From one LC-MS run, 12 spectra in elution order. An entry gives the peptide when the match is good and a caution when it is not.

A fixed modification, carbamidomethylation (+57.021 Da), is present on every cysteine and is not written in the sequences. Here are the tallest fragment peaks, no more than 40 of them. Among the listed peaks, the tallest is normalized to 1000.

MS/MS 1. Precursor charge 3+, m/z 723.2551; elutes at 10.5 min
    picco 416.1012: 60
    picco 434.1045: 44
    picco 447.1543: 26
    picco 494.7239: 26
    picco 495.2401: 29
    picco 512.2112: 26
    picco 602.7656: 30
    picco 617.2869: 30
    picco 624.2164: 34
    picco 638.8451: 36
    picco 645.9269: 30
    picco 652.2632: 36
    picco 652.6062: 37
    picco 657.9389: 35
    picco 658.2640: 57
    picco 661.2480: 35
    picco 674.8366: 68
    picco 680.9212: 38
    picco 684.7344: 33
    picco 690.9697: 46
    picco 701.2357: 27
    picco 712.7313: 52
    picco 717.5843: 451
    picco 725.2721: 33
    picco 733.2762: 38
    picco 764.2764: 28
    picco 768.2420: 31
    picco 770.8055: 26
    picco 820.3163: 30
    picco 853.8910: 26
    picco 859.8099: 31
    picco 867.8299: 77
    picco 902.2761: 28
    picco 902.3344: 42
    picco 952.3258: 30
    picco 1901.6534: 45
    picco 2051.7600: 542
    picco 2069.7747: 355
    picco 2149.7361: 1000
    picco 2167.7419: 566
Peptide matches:
1) EHS(ph)PDSDAYNS(ph)GDDKNEK, uncertain, 45%
2) EHS(ph)PDSDAY(ph)NSGDDKNEK, outside chance, 10%
3) another sequence or form, uncertain, 45%
The fragments leave the site open.
Peak annotations, assuming the first:
ion	m/z
b3-H2O	416.10
b3	434.10
y9-H3PO4²⁺	494.72
p-NH3³⁺	717.58
y15²⁺	867.83
y16-H3PO4²⁺	902.33
y16	1901.65
p	2167.74

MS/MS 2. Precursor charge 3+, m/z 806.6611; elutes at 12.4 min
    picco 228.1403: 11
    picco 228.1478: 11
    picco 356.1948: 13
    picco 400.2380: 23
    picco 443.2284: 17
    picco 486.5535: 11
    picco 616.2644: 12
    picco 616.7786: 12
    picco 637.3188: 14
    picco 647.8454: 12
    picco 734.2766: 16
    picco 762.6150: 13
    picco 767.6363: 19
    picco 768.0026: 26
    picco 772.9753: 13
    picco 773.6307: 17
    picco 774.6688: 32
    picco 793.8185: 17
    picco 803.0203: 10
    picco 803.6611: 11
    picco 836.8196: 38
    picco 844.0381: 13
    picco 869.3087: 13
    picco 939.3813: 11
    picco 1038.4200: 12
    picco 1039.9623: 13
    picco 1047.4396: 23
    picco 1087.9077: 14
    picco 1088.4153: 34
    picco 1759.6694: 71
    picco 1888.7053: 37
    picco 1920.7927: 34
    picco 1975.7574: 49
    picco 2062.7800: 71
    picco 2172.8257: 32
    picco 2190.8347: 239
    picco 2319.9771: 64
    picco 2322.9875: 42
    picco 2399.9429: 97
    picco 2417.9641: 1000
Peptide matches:
1) VQQSSESSTSS(ph)PSQHEAT(ph)PGAR, outside chance, 35%
2) VQQSSESS(ph)TSSPSQHEAT(ph)PGAR, outside chance, 10%
3) VQQSSESSTS(ph)SPSQHEAT(ph)PGAR, outside chance, 10%
4) VQQSSESSTSSPS(ph)QHEAT(ph)PGAR, outside chance, 10%
5) another sequence or form, outside chance, 35%
The fragments leave the site open.
Peak annotations, assuming the first:
ion	m/z
y2-H2O	228.15
b3	356.19
y4	400.24
b4	443.23
y13-NH3²⁺	734.28
y15²⁺	836.82
y18-H3PO4²⁺	939.38
y16	1759.67
y17	1888.71
b18-H3PO4	1920.79
y18	1975.76
y19	2062.78
b20	2172.83
y20	2190.83
p	2417.96

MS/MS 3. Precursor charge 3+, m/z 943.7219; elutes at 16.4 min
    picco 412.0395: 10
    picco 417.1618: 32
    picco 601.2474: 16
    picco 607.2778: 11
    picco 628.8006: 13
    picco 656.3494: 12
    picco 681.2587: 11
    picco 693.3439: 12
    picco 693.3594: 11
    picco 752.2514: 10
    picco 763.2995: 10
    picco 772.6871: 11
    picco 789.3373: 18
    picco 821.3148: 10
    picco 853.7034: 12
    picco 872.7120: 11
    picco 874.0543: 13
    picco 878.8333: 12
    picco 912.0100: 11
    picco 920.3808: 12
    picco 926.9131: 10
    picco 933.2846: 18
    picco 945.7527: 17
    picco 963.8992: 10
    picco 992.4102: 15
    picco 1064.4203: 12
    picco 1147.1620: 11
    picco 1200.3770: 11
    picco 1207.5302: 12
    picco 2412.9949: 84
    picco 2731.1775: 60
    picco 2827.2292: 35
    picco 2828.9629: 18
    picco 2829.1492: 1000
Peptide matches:
1) VDDSPSTSGGSS(ph)DGDQRESVQQEPER, favoured, 80%
2) another sequence or form, outside chance, 20%
Peak annotations:
ion	m/z
b4	417.16
b6	601.25
y11²⁺	693.34
y15²⁺	920.38
y16²⁺	963.90
y17²⁺	992.41
y22	2412.99
p	2829.15

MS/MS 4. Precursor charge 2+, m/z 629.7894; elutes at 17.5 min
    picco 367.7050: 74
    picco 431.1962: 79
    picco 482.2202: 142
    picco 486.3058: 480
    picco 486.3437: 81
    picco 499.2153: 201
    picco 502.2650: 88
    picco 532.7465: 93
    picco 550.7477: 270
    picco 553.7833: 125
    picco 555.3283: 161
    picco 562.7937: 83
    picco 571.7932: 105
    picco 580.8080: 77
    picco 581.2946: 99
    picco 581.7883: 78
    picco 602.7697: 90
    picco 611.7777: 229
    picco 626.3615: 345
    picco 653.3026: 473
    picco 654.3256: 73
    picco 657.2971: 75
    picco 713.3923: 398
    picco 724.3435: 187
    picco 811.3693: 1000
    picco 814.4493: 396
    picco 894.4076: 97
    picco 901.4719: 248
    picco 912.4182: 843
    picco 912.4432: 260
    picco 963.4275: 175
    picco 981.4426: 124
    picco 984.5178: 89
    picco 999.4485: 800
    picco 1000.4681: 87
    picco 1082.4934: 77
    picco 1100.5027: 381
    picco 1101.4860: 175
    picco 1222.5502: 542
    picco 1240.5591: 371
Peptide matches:
1) SATSTSAS(ph)PTLR, secure, 98%
Mods: phosphorylation on S8
Chemical formula: C47H84N15O23P
Monoisotopic mass: 1257.5602 Da
Peak annotations:
ion	m/z
y4	486.31
y10²⁺	550.75
y5-H3PO4	555.33
p-H3PO4²⁺	580.81
y6-H3PO4	626.36
y5	653.30
y7-H3PO4	713.39
y6	724.34
y7	811.37
y8-H3PO4	814.45
y8-H2O	894.41
y9-H3PO4	901.47
y8	912.42
y9-H2O	981.44
y9	999.45
y10-H2O	1082.49
y10	1100.50

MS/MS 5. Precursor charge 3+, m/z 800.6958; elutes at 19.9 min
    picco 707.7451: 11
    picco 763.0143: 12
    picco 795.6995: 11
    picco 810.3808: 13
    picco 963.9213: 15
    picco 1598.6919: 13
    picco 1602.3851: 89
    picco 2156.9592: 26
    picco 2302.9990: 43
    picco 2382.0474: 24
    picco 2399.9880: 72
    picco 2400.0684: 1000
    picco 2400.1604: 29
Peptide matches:
1) DKTESVTSGPMSPEGSPSKS(ph)PSK, outside chance, 35%
2) DKTESVTSGPMSPEGSPSKSPS(ph)K, outside chance, 10%
3) DKTESVTSGPMSPEGSPS(ph)KSPSK, outside chance, 10%
4) another sequence or form, uncertain, 45%
The fragments leave the site open.
Peak annotations, assuming the first:
ion	m/z
y7	810.38
y19²⁺	963.92
y21	2156.96
p	2400.07

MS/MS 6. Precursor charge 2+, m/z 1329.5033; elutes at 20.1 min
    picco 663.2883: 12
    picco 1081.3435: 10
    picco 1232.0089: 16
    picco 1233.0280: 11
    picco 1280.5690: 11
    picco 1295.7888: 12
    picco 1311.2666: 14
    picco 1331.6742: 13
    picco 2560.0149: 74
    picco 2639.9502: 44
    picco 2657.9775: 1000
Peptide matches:
1) KEEQAASAAAEDTCDVGVS(ph)S(ph)DDDK, uncertain, 40%
2) KEEQAAS(ph)AAAEDTCDVGVSS(ph)DDDK, outside chance, 5%
3) KEEQAAS(ph)AAAEDTCDVGVS(ph)SDDDK, outside chance, 5%
4) another sequence or form, uncertain, 50%
The fragments leave the site open.
Peak annotations, assuming the first:
ion	m/z
y9	1081.34
p	2657.98

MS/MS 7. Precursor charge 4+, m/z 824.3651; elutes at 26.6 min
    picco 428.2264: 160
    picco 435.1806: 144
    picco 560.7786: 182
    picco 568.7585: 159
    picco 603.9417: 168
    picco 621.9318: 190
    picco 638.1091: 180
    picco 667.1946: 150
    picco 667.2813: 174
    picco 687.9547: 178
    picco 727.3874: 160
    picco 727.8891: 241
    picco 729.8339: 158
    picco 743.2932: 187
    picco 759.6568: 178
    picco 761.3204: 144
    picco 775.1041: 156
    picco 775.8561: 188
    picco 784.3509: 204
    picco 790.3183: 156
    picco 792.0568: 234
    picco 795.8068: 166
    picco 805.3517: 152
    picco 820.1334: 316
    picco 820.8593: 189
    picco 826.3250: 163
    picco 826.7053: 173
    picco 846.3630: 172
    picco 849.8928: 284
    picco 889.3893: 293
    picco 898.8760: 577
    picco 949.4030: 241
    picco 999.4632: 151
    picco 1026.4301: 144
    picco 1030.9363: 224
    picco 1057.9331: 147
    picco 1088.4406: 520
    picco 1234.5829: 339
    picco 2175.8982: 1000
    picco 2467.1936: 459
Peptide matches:
1) VTGTEGSSSTLVDYTSTSSTGGS(ph)PVRKS(ph)EEK, uncertain, 50%
2) another sequence or form, uncertain, 50%
Peak annotations:
ion	m/z
y11²⁺	667.28
y13²⁺	761.32
y15-H2O²⁺	846.36
y16-H3PO4²⁺	849.89
b10-H2O	889.39
y16²⁺	898.88
y17²⁺	949.40
y18²⁺	1030.94
y19²⁺	1088.44
b13	1234.58
y19	2175.90

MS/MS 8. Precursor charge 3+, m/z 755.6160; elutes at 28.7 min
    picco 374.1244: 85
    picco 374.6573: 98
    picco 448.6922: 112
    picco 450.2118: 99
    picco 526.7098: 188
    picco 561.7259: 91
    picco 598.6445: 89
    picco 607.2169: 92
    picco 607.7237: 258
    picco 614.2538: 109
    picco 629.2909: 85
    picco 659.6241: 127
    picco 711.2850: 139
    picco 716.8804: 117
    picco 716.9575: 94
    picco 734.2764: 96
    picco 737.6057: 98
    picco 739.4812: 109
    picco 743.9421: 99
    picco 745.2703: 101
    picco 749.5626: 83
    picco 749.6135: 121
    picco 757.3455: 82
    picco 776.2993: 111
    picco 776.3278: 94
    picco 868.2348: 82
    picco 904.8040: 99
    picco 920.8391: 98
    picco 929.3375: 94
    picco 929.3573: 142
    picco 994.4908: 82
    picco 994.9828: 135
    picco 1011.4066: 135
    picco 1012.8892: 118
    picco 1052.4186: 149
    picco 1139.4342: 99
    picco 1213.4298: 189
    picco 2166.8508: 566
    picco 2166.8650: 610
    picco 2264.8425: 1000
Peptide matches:
1) TNREDCFESES(ph)EDEFYK, favoured, 75%
2) TNREDCFESESEDEFY(ph)K, outside chance, 15%
The fragments leave the site open.
Peak annotations, assuming the first:
ion	m/z
b8²⁺	526.71
y9²⁺	607.22
y11²⁺	745.27
p-H2O³⁺	749.61
b6	776.30
b14²⁺	904.80
b15-H3PO4²⁺	929.34
b8	1052.42
b9	1139.43
y9	1213.43
p	2264.84

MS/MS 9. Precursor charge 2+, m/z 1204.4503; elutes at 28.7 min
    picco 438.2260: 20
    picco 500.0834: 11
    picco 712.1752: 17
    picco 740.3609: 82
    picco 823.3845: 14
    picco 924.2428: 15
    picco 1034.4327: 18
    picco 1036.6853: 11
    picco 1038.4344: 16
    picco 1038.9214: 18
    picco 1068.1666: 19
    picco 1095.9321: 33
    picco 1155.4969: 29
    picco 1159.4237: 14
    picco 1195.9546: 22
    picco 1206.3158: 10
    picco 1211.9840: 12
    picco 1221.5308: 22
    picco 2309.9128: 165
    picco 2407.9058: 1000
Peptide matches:
1) GCDS(ph)PDPDTSYVLT(ph)PHTEEK, favoured, 70%
2) GCDS(ph)PDPDTS(ph)YVLTPHTEEK, outside chance, 10%
3) another sequence or form, outside chance, 20%
The fragments leave the site open.
Peak annotations, assuming the first:
ion	m/z
b4	500.08
b6	712.18
y6	740.36
y7-H3PO4	823.38
b8	924.24
y17²⁺	1038.43
y18²⁺	1095.93
p-NH3²⁺	1195.95
p	2407.91

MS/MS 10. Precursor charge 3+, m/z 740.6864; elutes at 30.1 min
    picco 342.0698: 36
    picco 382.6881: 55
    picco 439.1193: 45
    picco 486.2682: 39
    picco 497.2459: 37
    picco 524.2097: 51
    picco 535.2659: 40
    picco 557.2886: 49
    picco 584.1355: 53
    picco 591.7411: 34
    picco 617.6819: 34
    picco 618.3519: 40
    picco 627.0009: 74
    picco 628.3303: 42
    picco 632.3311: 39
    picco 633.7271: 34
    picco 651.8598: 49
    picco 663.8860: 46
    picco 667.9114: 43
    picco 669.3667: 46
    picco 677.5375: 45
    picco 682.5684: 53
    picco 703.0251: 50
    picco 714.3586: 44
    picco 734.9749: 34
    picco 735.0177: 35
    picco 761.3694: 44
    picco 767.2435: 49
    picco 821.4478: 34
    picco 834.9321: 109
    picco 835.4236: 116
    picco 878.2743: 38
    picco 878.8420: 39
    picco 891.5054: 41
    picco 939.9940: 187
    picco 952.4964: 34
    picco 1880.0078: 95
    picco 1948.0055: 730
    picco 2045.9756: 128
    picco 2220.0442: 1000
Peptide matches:
1) S(ph)SSPLPTVQLHPQS(ph)PTAGKK, outside chance, 35%
2) SSS(ph)PLPTVQLHPQS(ph)PTAGKK, outside chance, 30%
3) SS(ph)SPLPTVQLHPQS(ph)PTAGKK, outside chance, 10%
4) S(ph)SSPLPTVQLHPQSPT(ph)AGKK, outside chance, 5%
5) another sequence or form, outside chance, 20%
The fragments leave the site open.
Peak annotations, assuming the first:
ion	m/z
b3	342.07
b4	439.12
y9²⁺	497.25
y17³⁺	627.00
p-NH3³⁺	735.02
b14-H3PO4²⁺	761.37
y15²⁺	834.93
y17²⁺	939.99
y18-H2O	1948.01
p	2220.04

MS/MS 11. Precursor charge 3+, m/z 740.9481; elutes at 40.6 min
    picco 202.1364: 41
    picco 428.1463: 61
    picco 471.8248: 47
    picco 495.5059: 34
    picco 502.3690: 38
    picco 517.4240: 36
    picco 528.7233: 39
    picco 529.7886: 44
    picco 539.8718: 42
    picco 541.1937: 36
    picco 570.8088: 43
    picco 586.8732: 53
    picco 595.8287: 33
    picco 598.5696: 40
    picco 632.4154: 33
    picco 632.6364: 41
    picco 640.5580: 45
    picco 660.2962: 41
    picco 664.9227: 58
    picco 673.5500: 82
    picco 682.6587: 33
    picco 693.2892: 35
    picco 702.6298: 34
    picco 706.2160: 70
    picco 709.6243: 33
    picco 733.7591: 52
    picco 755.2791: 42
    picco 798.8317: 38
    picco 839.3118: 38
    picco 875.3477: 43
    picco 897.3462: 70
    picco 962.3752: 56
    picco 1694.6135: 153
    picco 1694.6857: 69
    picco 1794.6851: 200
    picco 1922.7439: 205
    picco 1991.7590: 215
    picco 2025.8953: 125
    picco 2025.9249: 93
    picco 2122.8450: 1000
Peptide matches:
1) S(ph)KHEEEEWTDDDLVES(ph)L, uncertain, 55%
2) SKHEEEEWT(ph)DDDLVES(ph)L, outside chance, 35%
The fragments leave the site open.
Peak annotations, assuming the first:
ion	m/z
y3	428.15
b11²⁺	733.76
b13-H3PO4²⁺	798.83
b13-NH3²⁺	839.31
b14²⁺	897.35
b13	1694.61
b15	1922.74
b16-H3PO4	1991.76

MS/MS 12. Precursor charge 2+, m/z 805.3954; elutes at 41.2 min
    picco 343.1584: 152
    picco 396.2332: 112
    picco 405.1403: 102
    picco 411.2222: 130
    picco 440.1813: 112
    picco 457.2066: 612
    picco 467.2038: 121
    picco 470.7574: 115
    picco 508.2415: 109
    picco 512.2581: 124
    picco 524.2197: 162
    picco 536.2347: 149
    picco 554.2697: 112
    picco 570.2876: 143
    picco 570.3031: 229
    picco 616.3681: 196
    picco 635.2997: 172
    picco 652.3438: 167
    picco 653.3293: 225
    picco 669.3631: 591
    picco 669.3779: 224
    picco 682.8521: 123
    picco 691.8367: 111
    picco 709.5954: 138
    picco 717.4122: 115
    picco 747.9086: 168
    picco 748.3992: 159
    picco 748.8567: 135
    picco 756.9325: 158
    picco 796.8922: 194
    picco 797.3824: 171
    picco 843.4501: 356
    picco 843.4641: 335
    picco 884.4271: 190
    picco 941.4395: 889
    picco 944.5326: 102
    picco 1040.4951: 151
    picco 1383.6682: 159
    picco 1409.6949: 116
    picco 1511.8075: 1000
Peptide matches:
1) LNNDLVGS(ph)TENLLK, favoured, 75%
2) LNNDLVGST(ph)ENLLK, outside chance, 25%
The fragments leave the site open.
Peak annotations, assuming the first:
ion	m/z
b4-NH3	440.18
b4	457.21
b5	570.29
y5	616.37
b6	669.36
y12²⁺	691.84
y6	717.41
y13²⁺	748.86
p-NH3²⁺	796.89
y8-H3PO4	843.45
y7	884.43
y8	941.44
y9	1040.50

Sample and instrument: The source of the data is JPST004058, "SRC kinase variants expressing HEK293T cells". Species sampled: Homo sapiens. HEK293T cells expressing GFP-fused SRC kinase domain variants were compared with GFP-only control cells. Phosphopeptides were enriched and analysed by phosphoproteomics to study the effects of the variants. Conditions of this sample: strain: HEK293T; material: cell lysate; extract: TiO2 phosphopeptide enrichment; genotype: GFP only (control). Protease: trypsin.